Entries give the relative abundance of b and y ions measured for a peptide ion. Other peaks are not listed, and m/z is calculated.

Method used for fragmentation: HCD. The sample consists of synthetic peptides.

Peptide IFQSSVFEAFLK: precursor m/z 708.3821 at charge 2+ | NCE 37
<pre>
(147.113,51) = y1
(260.197,61) = y2
(261.160,66) = b2
(389.218,16) = b3
(407.265,67) = y3
(478.302,90) = y4
(563.282,4) = b5
(607.345,48) = y5
(754.413,100) = y6
(853.482,26) = y7
(940.514,33) = y8
(1027.546,85) = y9
(1155.604,20) = y10
(1302.673,8) = y11
</pre>

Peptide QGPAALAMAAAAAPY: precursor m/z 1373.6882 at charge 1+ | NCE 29
<pre>
(279.134,16) = y2
(354.177,8) = b4
(425.214,22) = b5
(538.298,26) = b6
(609.336,50) = b7
(740.376,41) = b8
(811.413,66) = b9
(882.450,100) = b10
(953.487,77) = b11
(1024.524,89) = b12
(1095.562,59) = b13
</pre>

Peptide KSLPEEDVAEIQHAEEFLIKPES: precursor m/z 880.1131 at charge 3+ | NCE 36
<pre>
(216.134,6) = b2
(235.092,7) = y2
(329.218,19) = b3
(332.145,100) = y3
(460.240,29) = y4
(549.769,2) = b10^2
(555.314,2) = b5
(573.324,3) = y5
(650.333,3) = y11^2
(684.356,2) = b6
(686.408,1) = y6
(738.870,7) = b13^2
(774.389,6) = b14^2
(799.383,6) = b7
(833.477,2) = y7
(838.910,8) = b15^2
(898.452,3) = b8
(903.431,15) = b16^2
(969.489,7) = b9
(976.965,9) = b17^2
(1033.507,6) = b18^2
(1090.050,2) = b19^2
(1091.562,2) = y9
(1098.531,6) = b10
(1155.560,2) = y20^2
(1162.599,2) = y10
(1211.615,3) = b11
(1299.658,1) = y11
(1339.674,3) = b12
</pre>

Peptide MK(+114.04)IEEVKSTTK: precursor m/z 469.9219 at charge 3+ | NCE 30
<pre>
(147.113,29) = y1
(248.160,11) = y2
(282.671,11) = y5^2
(332.205,53) = y6^2
(349.208,7) = y3
(373.181,3) = b5^2
(374.186,17) = b2
(396.727,8) = y7^2
(436.240,60) = y4
(461.248,19) = y8^2
(487.270,12) = b3
(517.790,100) = y9^2
(530.279,3) = b8^2
(564.335,46) = y5
(580.803,3) = b9^2
(616.312,8) = b4
(631.326,4) = b10^2
(638.859,65) = y10^2
(663.404,14) = y6
(745.355,21) = b5
(792.446,26) = y7
(844.423,11) = b6
(921.489,28) = y8
(1034.573,12) = y9
</pre>

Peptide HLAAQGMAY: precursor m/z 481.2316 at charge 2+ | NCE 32
<pre>
(182.081,100) = y1
(251.150,21) = b2
(253.118,29) = y2
(261.145,10) = b5^2
(289.656,10) = b6^2
(322.187,9) = b3
(393.224,11) = b4
(521.283,7) = b5
(578.305,82) = b6
(709.345,29) = b7
(780.382,11) = b8
</pre>